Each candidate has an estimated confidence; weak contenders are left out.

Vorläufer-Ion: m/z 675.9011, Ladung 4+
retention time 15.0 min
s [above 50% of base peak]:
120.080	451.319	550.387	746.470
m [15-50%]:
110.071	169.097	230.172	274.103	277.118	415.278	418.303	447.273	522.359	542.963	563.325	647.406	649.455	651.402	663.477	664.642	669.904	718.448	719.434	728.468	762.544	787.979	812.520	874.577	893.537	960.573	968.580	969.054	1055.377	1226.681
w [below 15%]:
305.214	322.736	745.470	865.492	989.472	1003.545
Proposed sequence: [+304.2071]-IQTVFEQLVLVDHPNIVK[+304.2071] (confidence 99%)
Modified residues: a TMTpro tag on the N-terminus and a TMTpro tag on K18
Monoisotopic mass: 2699.5871 Da
Matched intensity: 53%
Bonds covered: 10 of 17
Protein: Nuclear receptor-binding protein 2 (NRBP2, Q9NSY0)
Organism: Homo sapiens
Fragment ions: 110.071 -> Imm-H; 120.080 -> Imm-F; 277.118 -> internal-FE; 305.214 -> intact tag; 418.303 -> b1; 451.319 -> y1; 550.387 -> y2; 647.406 -> b3; 663.477 -> y3; 669.904 -> y9++; 719.434 -> y10++; 728.468 -> b4-H2O; 746.470 -> b4; 874.577 -> y5; 893.537 -> b5; 969.054 -> y14-H2O++

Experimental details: Species sampled: Homo sapiens. Experimental condition: run type: fraction series; material: spinal cord tissue; extract: high-pH reversed-phase peptide fraction; fraction: 28. Protein cleavage by trypsin. Peptides were fragmented with HCD and the spectra were recorded on Orbitrap Astral.